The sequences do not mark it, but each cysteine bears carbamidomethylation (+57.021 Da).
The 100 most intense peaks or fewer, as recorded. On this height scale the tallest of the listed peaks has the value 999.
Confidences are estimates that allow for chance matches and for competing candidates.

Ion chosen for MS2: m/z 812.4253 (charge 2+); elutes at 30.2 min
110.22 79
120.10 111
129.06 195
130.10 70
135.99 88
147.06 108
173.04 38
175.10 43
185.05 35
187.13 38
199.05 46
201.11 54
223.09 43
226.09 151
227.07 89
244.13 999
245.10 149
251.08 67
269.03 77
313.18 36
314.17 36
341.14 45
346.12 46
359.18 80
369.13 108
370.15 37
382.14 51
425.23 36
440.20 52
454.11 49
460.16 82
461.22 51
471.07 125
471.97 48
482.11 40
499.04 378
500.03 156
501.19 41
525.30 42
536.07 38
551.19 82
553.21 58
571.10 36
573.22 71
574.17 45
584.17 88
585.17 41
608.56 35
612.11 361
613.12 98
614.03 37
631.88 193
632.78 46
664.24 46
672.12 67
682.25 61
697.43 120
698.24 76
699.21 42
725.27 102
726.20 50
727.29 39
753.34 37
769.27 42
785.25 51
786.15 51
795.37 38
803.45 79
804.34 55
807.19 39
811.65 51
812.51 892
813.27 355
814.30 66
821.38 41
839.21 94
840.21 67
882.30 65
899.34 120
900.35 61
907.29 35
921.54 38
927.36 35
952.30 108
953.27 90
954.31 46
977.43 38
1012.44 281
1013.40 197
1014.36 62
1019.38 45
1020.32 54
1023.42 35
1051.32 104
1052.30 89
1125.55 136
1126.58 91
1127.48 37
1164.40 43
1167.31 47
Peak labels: 147.06 [y1 +K], 244.13 [y2 +P], 359.18 [y3 +D], 460.16 [y4 +T], 573.22 [y5 +L], 785.25 [y7 +LV], 899.34 [y8 +N], 1012.44 [y9 +L], 1125.55 [y10 +I], 631.88 [y11²⁺ +H], 697.43 [y12²⁺ +M], 499.04 [b4], 612.11 [b5 +I], 725.27 [b6 +L], 839.21 [b7 +N], 952.30 [b8 +L], 1051.32 [b9 +V], 1164.40 [b10 +L], 129.06 [y1-H2O], 226.09 [y2-H2O], 341.14 [y3-H2O], 471.07 [a4], 584.17 [a5], 1023.42 [a9], 500.03 [b4+i], 613.12 [b5+i], 726.20 [b6+i], 900.35 [y8+i], 1013.40 [y9+i], 1126.58 [y10+i]
Proposed peptide: DDMHILNLVLTDPK
ID confidence: 0.99
Modifications: none | Elemental formula: C71H118N18O23S | Theoretical neutral mass: 1622.8338 Da | Share of listed intensity explained: 49% | Bond coverage: 12 of 13 | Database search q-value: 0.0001 | Species: Drosophila melanogaster | Measured neutral mass: 1622.836 Da | Residues whose order the peaks leave open: none

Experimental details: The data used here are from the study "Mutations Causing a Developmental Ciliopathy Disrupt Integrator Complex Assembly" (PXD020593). The study covers Drosophila melanogaster and Homo sapiens. The peptides result from digestion with trypsin. Acquisition was done on Orbitrap Fusion. Fragment masses are of low resolution, good to about 0.5 m/z.